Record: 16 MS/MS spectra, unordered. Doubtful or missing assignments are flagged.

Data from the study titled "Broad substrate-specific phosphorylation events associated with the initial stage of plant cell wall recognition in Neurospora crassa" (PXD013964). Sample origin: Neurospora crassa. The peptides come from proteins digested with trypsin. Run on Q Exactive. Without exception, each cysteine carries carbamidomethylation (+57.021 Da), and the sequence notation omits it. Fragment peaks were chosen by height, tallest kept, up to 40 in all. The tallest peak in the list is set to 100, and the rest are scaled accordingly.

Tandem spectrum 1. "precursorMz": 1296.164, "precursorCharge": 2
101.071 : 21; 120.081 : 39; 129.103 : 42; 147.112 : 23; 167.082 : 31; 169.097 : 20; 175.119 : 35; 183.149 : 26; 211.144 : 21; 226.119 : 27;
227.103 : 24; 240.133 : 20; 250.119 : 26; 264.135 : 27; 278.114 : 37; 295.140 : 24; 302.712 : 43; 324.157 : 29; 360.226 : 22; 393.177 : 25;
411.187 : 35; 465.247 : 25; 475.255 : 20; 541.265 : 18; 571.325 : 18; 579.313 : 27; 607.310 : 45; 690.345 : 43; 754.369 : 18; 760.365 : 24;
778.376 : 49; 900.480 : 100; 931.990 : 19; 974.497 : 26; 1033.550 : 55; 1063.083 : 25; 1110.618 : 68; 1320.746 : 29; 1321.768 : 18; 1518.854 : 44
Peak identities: 147.112 (y1 +K) | 360.226 (y3 +NV) | 475.255 (y4 +D) | 690.345 (y6 +SQ) | 900.480 (y8 +PL) | 1110.618 (y10 +PL) | 1320.746 (y12 +PL) | 1518.854 (y14 +PT) | 1063.083 (y20²⁺) | 129.103 (y1-H2O) | 465.247 (b5-H3PO4) | 778.376 (b8-H3PO4) | 974.497 (b10-H3PO4) | 324.157 (PPE internal) | 411.187 (PPES internal) | 541.265 (PLSQD internal) | 607.310 (PPESPV internal) | 101.071 (imm(Q))
Sequences that fit:
* GLQS[Phospho]PPESPVPTPLPLPLSQDNVK selected as M+1 - probable
Molecular formula: C113H185N28O39P
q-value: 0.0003
Species: Neurospora crassa

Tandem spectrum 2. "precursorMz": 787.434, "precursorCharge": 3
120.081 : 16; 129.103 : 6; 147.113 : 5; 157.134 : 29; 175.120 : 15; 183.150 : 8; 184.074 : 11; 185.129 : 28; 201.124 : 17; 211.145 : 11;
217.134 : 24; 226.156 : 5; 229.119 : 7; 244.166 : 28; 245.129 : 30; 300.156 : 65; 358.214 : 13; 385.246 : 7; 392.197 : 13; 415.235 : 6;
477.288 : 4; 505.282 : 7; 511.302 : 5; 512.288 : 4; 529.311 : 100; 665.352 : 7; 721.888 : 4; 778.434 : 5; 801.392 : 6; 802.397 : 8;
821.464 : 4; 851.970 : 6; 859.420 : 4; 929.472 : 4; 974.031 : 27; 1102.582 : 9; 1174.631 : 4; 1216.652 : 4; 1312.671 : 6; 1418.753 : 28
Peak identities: 175.120 (y1 +R) | 529.311 (y5) | 929.472 (y9) | 665.352 (y12²⁺ +PFR) | 721.888 (y13²⁺ +L) | 778.434 (y14²⁺ +L) | 851.970 (y15²⁺ +F) | 974.031 (y17²⁺ +PF) | 185.129 (b2 +AL) | 300.156 (b3 +D) | 415.235 (y4-NH3) | 511.302 (y5-H2O) | 512.288 (y5-NH3) | 1312.671 (y12-NH3) | 157.134 (a2) | 183.150 (IP-CO internal) | 201.124 (LD-CO internal) | 211.145 (IP internal) | 217.134 (PF-CO internal) | 229.119 (LD internal) | 245.129 (PF internal) | 358.214 (IPF internal) | 392.197 (PFF internal) | 505.282 (IPFF internal) | 120.081 (imm(F))
Sequences that fit:
* ALDIPFFLLPFRPTSDPSAVR selected as M+1 - confident
Molecular formula: C112H171N27O29
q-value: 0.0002
Species: Neurospora crassa

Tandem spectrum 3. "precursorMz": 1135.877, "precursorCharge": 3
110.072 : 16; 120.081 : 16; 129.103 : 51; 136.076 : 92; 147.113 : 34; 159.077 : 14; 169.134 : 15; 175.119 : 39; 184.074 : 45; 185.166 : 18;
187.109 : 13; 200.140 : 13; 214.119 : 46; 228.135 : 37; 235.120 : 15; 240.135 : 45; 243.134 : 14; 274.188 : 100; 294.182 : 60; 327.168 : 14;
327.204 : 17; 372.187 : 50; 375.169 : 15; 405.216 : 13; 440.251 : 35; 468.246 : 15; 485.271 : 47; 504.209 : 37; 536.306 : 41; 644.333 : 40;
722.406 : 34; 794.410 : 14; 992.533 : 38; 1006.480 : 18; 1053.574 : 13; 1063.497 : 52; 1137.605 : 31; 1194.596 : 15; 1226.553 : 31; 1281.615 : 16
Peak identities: 147.113 (y1 +K) | 294.182 (y2 +F) | 536.306 (y4 +LE) | 722.406 (y6 +SV) | 992.533 (y9 +GNV) | 1194.596 (y11 +SD) | 1281.615 (y12 +S) | 159.077 (b2 +AS) | 372.187 (b4 +VN) | 485.271 (b5 +I) | 129.103 (y1-H2O) | 405.216 (y3-H2O) | 240.135 (b3-H2O) | 468.246 (b5-NH3) | 1226.553 (b24-H2O²⁺) | 327.204 (VNI internal) | 110.072 (imm(H)) | 120.081 (imm(F))
Sequences that fit:
* ASVNIVSWSPHEAGCLLACASSDGNVSVLEFK selected as M+1 - probable
Molecular formula: C147H230N40O49S2
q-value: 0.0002
Species: Neurospora crassa

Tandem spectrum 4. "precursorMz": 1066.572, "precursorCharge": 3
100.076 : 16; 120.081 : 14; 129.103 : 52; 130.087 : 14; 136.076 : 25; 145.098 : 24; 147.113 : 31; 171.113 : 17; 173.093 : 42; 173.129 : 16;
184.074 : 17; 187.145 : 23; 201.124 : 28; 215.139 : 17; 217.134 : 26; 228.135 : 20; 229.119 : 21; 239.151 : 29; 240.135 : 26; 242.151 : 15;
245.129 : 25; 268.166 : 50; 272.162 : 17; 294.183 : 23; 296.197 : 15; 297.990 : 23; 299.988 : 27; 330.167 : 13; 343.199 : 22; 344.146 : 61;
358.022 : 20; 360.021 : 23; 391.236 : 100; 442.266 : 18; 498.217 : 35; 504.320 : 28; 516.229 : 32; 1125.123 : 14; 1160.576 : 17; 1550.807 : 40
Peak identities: 147.113 (y1 +K) | 294.183 (y2 +F) | 391.236 (y3 +P) | 504.320 (y4 +L) | 1550.807 (y13) | 173.093 (b2 +AT) | 516.229 (b5 +IDD) | 129.103 (y1-H2O) | 130.087 (y1-NH3) | 268.166 (b3-H2O) | 498.217 (b5-H2O) | 145.098 (a2) | 171.113 (LG internal) | 173.129 (VT-CO internal) | 187.145 (TI-CO internal) | 201.124 (VT internal) | 215.139 (TI internal) | 217.134 (PF-CO internal) | 228.135 (VQ internal) | 229.119 (ID internal) | 242.151 (GLA internal) | 245.129 (PF internal) | 272.162 (TGL internal) | 330.167 (TID internal) | 343.199 (TGLA internal) | 344.146 (IDD internal) | 120.081 (imm(F)) | 136.076 (imm(Y))
Sequences that fit:
* ATIDDLGYVTGLAVQKPYCDKLNGVLPFK selected as M+2 - probable
* ATIDDLGYVTGLAVQ[Deamidated]KPYCDKLNGVLPFK selected as M+1 - unlikely
The 1 Da shift has two readings: isotope or deamidation.
Molecular formula: C146H231N35O43S
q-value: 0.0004
Species: Neurospora crassa

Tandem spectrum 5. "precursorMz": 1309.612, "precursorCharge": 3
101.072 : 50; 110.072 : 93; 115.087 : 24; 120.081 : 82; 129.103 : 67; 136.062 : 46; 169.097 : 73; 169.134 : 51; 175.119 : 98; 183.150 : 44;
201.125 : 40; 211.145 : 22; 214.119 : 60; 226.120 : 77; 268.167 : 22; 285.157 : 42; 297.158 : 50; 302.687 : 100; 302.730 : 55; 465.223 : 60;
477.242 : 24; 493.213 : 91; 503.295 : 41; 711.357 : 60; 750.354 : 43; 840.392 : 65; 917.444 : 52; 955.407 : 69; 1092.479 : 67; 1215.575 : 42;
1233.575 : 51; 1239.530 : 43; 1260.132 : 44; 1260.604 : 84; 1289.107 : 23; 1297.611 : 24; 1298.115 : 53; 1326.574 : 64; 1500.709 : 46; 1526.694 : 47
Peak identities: 175.119 (y1 +R) | 477.242 (y4 +NST) | 840.392 (y7 +ESF) | 955.407 (y8 +D) | 1092.479 (y9 +H) | 1239.530 (y10 +F) | 1326.574 (y11 +S) | 1526.694 (y13 +SL) | 1297.611 (y23²⁺) | 1289.107 (y23-NH3²⁺) | 493.213 (b5-H3PO4) | 917.444 (b9-H3PO4) | 1233.575 (b13-H3PO4) | 169.097 (AP internal) | 183.150 (PL-CO internal) | 201.125 (SL internal) | 211.145 (PL internal) | 226.120 (PQ internal) | 268.167 (PLG internal) | 101.072 (imm(Q)) | 110.072 (imm(H)) | 120.081 (imm(F)) | 1298.115 (y23²⁺ iso1)
Sequences that fit:
* S[Phospho]ASQHPVEVASSAPLGPQFATQQSLSFHDESFNSTR selected as M+2 - possible
* SAS[Phospho]QHPVEVASSAPLGPQFATQQSLSFHDESFNSTR selected as M+2 - unlikely
Same sequence; the site is what is uncertain.
Species: Neurospora crassa

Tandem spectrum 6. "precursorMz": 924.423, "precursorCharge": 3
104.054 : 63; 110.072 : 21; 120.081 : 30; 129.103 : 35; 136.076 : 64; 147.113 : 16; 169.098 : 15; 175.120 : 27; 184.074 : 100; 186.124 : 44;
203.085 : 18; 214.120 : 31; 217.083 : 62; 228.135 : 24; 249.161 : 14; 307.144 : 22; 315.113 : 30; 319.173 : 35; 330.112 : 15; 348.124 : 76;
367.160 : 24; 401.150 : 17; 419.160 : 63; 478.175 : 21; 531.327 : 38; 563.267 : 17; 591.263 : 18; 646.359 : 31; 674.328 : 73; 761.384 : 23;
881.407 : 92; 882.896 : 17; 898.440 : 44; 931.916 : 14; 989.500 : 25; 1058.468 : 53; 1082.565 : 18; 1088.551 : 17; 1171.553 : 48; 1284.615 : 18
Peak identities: 175.120 (y1 +R) | 319.173 (y3 +GS) | 531.327 (y5 +VI) | 646.359 (y6 +D) | 761.384 (y7 +D) | 898.440 (y8 +H) | 1058.468 (y9 +C) | 1171.553 (y10 +L) | 881.407 (y15²⁺) | 217.083 (b2 +TD) | 348.124 (b3 +M) | 419.160 (b4 +A) | 330.112 (b3-H2O) | 401.150 (b4-H2O) | 186.124 (NV-CO internal) | 203.085 (MA internal) | 214.120 (NV internal) | 228.135 (IN internal) | 315.113 (PGC internal) | 478.175 (PGCY internal) | 591.263 (PGCYL internal) | 104.054 (imm(M)) | 110.072 (imm(H)) | 136.076 (imm(Y))
Sequences that fit:
* TDMAINVYTPGCYLLCHDDVIGSR selected as M+1 - likely
* TDMAIN[Deamidated]VYTPGCYLLCHDDVIGSR - unlikely
The 1 Da shift has two readings: isotope or deamidation.
Species: Neurospora crassa

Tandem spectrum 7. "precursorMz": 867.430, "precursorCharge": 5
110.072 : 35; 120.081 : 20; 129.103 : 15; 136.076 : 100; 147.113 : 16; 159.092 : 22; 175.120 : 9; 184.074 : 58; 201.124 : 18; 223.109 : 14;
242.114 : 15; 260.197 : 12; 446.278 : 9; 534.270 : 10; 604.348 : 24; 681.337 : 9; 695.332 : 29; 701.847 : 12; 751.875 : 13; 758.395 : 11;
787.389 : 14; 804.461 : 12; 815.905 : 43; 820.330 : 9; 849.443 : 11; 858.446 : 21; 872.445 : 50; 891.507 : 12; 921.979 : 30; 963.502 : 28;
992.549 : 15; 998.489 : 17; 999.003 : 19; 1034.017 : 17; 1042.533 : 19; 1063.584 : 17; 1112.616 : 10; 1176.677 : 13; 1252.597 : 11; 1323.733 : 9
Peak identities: 147.113 (y1 +K) | 260.197 (y2 +L) | 446.278 (y3 +W) | 604.348 (y5 +GT) | 804.461 (y7 +SL) | 891.507 (y8 +S) | 992.549 (y9 +T) | 1063.584 (y10 +A) | 1176.677 (y11 +L) | 1323.733 (y12 +F) | 998.489 (y18²⁺) | 1034.017 (y19²⁺ +A) | 534.270 (b5) | 681.337 (b6 +F) | 1252.597 (b11) | 695.332 (b12²⁺ +H) | 751.875 (b13²⁺ +I) | 787.389 (b14²⁺ +A) | 815.905 (b15²⁺ +G) | 872.445 (b16²⁺ +L) | 921.979 (b17²⁺ +V) | 129.103 (y1-H2O) | 963.502 (b18-H2O²⁺) | 1042.533 (b20-H2O²⁺) | 201.124 (a2) | 110.072 (imm(H)) | 120.081 (imm(F)) | 136.076 (imm(Y)) | 159.092 (imm(W))
Sequences that fit:
* DLPAHFESNQIHIAGLVTASYAGEDFSHFLATSSLGTWLK selected as M+2 - confident
Molecular formula: C198H292N50O60
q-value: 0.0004
Species: Neurospora crassa

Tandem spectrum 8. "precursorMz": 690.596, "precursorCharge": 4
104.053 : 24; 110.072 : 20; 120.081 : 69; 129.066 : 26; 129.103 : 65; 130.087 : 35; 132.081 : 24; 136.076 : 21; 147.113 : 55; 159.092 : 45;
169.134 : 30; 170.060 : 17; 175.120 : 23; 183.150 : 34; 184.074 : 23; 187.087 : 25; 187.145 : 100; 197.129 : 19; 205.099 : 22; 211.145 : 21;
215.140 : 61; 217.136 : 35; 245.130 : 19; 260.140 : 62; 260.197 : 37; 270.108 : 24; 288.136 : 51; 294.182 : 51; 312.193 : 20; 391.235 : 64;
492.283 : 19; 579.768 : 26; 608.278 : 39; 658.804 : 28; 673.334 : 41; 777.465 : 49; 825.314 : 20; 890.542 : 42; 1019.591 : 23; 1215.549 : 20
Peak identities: 147.113 (y1 +K) | 294.182 (y2 +F) | 391.235 (y3 +P) | 492.283 (y4 +T) | 579.768 (y10²⁺) | 1215.549 (y11 +G) | 608.278 (y11²⁺) | 658.804 (y12²⁺ +T) | 673.334 (b6) | 129.103 (y1-H2O) | 130.087 (y1-NH3) | 270.108 (GPD internal) | 312.193 (PIT internal) | 104.053 (imm(M)) | 110.072 (imm(H)) | 120.081 (imm(F)) | 159.092 (imm(W))
Sequences that fit:
* WKDATAPITITLMTGPDADHMTPFK selected as M+1 - probable
Molecular formula: C124H192N30O37S2
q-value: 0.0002
Species: Neurospora crassa

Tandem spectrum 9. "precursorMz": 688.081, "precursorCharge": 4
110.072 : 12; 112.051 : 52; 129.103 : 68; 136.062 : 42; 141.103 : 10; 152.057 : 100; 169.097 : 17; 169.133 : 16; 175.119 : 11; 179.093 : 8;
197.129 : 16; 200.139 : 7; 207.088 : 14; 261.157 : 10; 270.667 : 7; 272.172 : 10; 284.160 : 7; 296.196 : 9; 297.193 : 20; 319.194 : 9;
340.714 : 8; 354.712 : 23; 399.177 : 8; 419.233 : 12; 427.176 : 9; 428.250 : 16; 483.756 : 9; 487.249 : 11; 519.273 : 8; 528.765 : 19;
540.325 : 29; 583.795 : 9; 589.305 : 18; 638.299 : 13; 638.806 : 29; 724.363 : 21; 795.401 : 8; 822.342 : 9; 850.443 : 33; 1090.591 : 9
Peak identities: 261.157 (y2 +NK) | 487.249 (y4 +PE) | 822.342 (y7 +PAS[Phospho]) | 638.299 (b5) | 129.103 (y1-H2O) | 724.363 (y7-H3PO4) | 795.401 (y8-H3PO4) | 1090.591 (y11-H3PO4) | 540.325 (b5-H3PO4) | 270.667 (b5-H3PO4²⁺) | 319.194 (b6-H3PO4²⁺) | 354.712 (b7-H3PO4²⁺) | 419.233 (b8-H3PO4²⁺) | 483.756 (b9-H3PO4²⁺) | 519.273 (b10-H3PO4²⁺) | 583.795 (b11-H3PO4²⁺) | 296.196 (PVV internal) | 297.193 (PAK internal)
Sequences that fit:
* RKTAT[Phospho]PAEEAEPAKPVVAPAS[Phospho]PENK selected as M+1 - likely
* RKT[Phospho]ATPAEEAEPAKPVVAPAS[Phospho]PENK selected as M+1 - unlikely
Same sequence; the site is what is uncertain.
Species: Neurospora crassa

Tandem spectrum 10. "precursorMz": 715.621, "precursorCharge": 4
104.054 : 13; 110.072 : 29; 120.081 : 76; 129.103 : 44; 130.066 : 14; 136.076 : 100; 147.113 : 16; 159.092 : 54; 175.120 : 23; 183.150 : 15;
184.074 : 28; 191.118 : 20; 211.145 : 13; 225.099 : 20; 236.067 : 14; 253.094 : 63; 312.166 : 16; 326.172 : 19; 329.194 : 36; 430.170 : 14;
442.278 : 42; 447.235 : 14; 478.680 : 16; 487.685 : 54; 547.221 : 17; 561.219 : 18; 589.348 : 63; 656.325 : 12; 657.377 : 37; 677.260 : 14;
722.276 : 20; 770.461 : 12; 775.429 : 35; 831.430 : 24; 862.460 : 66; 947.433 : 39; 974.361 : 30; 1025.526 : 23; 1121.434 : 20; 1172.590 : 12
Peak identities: no ion series assigned
Sequences that fit: no confident match

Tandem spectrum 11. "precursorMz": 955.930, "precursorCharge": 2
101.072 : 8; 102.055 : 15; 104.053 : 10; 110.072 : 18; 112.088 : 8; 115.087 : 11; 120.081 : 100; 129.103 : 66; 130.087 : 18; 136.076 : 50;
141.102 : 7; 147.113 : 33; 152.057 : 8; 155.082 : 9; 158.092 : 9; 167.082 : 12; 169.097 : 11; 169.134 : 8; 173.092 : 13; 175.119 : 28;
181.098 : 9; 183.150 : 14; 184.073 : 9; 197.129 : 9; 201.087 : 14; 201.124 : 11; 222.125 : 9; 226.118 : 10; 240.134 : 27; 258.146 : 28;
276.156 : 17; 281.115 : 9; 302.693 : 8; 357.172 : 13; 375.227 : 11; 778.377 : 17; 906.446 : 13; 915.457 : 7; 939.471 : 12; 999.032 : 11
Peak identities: 147.113 (y1 +K) | 276.156 (y2 +E) | 375.227 (y3 +V) | 129.103 (y1-H2O) | 130.087 (y1-NH3) | 258.146 (y2-H2O) | 357.172 (b3-H3PO4) | 102.055 (imm(E)) | 104.053 (imm(M)) | 112.088 (imm(R-NH3)) | 136.076 (imm(Y))
Sequences that fit:
* RMS[Phospho]NLLATESMGYVEK selected as M+2 - unlikely
* RMS[Phospho]N[Deamidated]LLATESMGYVEK selected as M+1 - unlikely
* RMSNLLAT[Phospho]ESMGYVEK selected as M+2 - unlikely
* RMSNLLATES[Phospho]MGYVEK selected as M+2 - unlikely

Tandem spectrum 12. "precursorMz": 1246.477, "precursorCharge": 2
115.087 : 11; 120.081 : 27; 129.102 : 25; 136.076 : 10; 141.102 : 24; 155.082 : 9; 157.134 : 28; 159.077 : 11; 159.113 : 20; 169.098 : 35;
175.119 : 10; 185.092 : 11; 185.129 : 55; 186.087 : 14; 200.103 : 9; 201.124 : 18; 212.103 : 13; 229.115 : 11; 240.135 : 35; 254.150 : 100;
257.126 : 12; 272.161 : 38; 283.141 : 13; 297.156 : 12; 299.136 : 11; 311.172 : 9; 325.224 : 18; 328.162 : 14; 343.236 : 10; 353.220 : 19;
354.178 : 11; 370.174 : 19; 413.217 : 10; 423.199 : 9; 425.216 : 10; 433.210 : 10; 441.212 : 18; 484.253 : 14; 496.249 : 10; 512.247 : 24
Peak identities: no ion series assigned
Sequences that fit: unidentified

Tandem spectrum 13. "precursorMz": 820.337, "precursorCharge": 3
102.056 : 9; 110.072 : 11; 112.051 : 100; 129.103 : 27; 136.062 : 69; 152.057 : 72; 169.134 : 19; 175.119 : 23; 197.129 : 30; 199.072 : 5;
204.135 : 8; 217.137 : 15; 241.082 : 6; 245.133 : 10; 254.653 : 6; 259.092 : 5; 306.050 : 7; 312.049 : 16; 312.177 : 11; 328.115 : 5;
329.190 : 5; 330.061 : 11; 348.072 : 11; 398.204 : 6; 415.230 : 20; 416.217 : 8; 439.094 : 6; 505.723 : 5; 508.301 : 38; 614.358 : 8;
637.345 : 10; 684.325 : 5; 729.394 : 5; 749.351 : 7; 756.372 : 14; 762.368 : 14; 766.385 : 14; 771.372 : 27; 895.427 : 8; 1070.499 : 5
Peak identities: 175.119 (y1 +R) | 312.177 (y2 +H) | 508.301 (y4 +PV) | 254.653 (y4²⁺) | 637.345 (y5 +E) | 766.385 (y6 +E) | 895.427 (y7 +E) | 129.103 (b2²⁺ +KK) | 614.358 (b5 +VEE) | 749.351 (y6-NH3) | 1070.499 (b9-H3PO4) | 102.056 (imm(E)) | 110.072 (imm(H))
Sequences that fit:
* KKVEEES[Phospho]EEVS[Phospho]EEEEPVHR selected as M+1 - confident
Molecular formula: C95H154N26O46P2
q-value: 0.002
Species: Neurospora crassa

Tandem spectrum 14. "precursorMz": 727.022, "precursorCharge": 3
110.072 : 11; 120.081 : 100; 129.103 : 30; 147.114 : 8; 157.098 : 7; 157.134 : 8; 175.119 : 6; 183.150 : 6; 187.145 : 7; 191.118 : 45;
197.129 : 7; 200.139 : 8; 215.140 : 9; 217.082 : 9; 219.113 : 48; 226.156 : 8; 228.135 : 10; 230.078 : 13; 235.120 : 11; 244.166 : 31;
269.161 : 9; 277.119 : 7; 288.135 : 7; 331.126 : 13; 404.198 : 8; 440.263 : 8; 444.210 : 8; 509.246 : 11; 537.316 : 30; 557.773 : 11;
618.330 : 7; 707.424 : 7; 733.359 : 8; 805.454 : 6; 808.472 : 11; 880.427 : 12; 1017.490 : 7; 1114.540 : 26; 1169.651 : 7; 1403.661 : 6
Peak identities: 147.114 (y1 +K) | 244.166 (y2 +P) | 404.198 (y3 +C) | 618.330 (y5 +LT) | 733.359 (y6 +D) | 880.427 (y7 +F) | 1017.490 (y8 +H) | 509.246 (y8²⁺) | 1114.540 (y9 +P) | 557.773 (y9²⁺) | 1403.661 (y12 +STT) | 219.113 (b2 +FA) | 129.103 (y1-H2O) | 226.156 (y2-H2O) | 191.118 (a2) | 187.145 (IT-CO internal) | 197.129 (IT-H2O internal) | 200.139 (NL-CO internal) | 215.140 (IT internal) | 217.082 (TD internal) | 228.135 (NL internal) | 230.078 (DN internal) | 235.120 (PH internal) | 331.126 (TDN internal) | 444.210 (ITDN internal) | 110.072 (imm(H)) | 120.081 (imm(F))
Sequences that fit:
* FAITDNLSTTPHFDLTCPK selected as M+1 - probable
* FAITDN[Deamidated]LSTTPHFDLTCPK - unlikely
The 1 Da shift has two readings: isotope or deamidation.
Molecular formula: C97H148N24O31S
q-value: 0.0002
Species: Neurospora crassa

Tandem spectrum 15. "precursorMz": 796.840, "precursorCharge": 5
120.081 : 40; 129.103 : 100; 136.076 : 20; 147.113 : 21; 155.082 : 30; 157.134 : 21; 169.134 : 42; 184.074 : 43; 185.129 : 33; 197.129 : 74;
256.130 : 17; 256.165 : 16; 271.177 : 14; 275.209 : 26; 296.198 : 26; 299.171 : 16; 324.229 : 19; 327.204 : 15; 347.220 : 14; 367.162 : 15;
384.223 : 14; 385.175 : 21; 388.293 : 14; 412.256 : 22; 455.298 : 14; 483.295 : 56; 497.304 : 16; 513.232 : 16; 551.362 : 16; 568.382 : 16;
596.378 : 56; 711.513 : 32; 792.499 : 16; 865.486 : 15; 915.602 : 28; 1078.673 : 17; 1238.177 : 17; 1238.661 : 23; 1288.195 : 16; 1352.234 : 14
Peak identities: no ion series assigned
Sequences that fit: no peptide assigned

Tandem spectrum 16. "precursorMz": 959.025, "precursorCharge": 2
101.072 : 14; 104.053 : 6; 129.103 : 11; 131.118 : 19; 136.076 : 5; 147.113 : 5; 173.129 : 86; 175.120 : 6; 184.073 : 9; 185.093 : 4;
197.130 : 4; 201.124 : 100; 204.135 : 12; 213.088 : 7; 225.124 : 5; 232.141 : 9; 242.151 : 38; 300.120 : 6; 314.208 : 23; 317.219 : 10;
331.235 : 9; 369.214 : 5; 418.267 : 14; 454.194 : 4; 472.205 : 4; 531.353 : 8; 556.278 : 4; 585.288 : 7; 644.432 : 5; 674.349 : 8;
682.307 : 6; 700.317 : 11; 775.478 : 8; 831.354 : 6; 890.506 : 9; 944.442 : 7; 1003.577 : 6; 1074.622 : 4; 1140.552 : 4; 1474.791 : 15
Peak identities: 147.113 (y1 +K) | 204.135 (y2 +G) | 317.219 (y3 +L) | 418.267 (y4 +T) | 531.353 (y5 +L) | 644.432 (y6 +L) | 775.478 (y7 +M) | 890.506 (y8 +D) | 1003.577 (y9 +L) | 1074.622 (y10 +A) | 1474.791 (y14) | 201.124 (b2 +TV) | 314.208 (b3 +L) | 129.103 (y1-H2O) | 173.129 (a2) | 185.093 (PD-CO internal) | 213.088 (PD internal) | 242.151 (LQ internal) | 300.120 (PDS internal) | 472.205 (PDSTA internal) | 585.288 (PDSTAL internal) | 101.072 (imm(Q)) | 104.053 (imm(M))
Sequences that fit:
* TVLQPDSTALDMLLTLGK selected as M+1 - confident
Molecular formula: C84H146N20O28S
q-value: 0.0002
Species: Neurospora crassa